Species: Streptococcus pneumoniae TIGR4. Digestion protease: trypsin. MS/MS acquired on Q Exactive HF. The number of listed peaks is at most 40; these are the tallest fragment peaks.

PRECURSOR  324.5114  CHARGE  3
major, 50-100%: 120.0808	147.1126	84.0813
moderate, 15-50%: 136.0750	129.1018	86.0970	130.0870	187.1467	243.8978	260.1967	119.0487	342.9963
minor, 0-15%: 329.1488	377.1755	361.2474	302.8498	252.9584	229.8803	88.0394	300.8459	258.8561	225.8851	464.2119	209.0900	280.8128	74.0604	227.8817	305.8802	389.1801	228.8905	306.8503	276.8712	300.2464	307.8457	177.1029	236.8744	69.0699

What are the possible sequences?
DKYGFTIK
Match confidence: 95%

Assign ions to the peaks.
y1 +K (147.1126), y1^2 (74.0604), y2 +I (260.1967), y3 +T (361.2474), b4 (464.2119), y1-H2O (129.1018), y1-NH3 (130.0870), b3-H2O (389.1801), a1 (88.0394), K-NH3 immonium (84.0813), L/I immonium (86.0970), F immonium (120.0808), Y immonium (136.0750)